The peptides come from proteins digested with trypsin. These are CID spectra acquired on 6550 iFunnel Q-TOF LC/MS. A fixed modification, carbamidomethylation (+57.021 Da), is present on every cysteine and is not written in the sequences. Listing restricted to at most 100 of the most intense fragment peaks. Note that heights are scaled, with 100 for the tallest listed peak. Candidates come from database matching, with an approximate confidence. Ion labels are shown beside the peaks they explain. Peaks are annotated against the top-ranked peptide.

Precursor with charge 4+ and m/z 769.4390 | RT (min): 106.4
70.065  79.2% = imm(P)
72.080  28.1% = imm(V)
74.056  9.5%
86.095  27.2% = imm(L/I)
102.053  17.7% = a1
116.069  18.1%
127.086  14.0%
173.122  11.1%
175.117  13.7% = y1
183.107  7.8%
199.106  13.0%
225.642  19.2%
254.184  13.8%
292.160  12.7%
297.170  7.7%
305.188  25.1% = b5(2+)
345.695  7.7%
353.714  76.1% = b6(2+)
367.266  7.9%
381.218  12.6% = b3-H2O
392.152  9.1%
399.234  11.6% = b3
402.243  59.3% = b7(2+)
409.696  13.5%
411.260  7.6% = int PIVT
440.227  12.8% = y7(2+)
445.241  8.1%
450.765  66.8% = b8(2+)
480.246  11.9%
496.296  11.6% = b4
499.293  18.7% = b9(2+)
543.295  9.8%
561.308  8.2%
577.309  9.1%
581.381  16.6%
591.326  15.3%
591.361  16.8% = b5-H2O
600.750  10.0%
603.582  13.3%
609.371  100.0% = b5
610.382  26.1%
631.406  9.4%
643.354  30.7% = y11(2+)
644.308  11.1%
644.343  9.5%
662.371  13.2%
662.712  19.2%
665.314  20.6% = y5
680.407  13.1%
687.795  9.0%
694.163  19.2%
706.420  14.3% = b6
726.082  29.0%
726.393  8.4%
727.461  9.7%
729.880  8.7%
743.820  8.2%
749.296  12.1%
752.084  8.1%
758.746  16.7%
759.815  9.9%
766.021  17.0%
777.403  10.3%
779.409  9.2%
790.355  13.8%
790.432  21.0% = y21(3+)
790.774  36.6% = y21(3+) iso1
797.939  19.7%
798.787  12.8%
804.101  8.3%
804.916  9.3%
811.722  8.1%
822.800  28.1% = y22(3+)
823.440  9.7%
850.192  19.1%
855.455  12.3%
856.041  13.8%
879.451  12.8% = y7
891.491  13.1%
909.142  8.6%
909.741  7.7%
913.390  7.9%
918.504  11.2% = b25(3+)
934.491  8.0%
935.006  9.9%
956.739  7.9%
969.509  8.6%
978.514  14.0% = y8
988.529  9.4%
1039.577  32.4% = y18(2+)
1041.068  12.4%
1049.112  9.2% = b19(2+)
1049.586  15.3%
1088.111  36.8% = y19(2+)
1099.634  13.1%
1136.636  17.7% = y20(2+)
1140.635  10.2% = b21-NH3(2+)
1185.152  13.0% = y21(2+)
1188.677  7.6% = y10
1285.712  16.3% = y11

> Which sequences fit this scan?
ERLPLPPPPPLPEKLDPPIVTLDDLFR
Confidence: secure

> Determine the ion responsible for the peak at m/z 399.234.
The peak at m/z 399.234 belongs to b3, i.e. the first 3 residues (ERL), charge 1+.

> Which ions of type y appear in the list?
y1, y5, y7, y8, y10, y11, y18, y19, y20, y21 and y22.

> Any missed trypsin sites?
No cut occurred after R2 and K14, so the count is 2.